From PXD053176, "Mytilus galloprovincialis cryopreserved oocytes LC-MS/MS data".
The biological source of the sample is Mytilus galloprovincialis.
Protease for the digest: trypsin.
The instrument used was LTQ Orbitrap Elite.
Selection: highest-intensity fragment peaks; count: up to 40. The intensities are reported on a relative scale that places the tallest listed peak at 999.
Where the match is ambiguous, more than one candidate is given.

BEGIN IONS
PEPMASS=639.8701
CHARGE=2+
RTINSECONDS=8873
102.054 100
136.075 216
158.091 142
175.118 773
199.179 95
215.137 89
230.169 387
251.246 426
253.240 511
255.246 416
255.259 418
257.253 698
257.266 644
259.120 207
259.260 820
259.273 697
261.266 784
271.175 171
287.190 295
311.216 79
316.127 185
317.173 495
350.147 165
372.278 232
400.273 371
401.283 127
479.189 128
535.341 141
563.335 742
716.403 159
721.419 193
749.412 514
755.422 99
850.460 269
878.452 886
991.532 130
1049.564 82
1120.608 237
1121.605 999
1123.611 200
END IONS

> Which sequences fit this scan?
(+229.16)-GLYWELIR
How sure: near certain

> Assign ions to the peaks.
102.054	immonium E
136.075	immonium Y
158.091	y1-NH3+
175.118	y1+
230.169	whole tag
271.175	y2-NH3+
287.190	b1+
372.278	a2+
400.273	b2+
401.283	y3+
479.189	internal YWE
535.341	a3+
563.335	b3+
716.403	y5+
721.419	a4+
749.412	b4+
850.460	a5+
878.452	b5+
991.532	b6+

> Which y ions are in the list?
y1, y3 and y5.

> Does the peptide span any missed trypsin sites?
None were missed.

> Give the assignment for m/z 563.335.
At m/z 563.335: b3+, corresponding to the first 3 residues (GLY), charge 1+.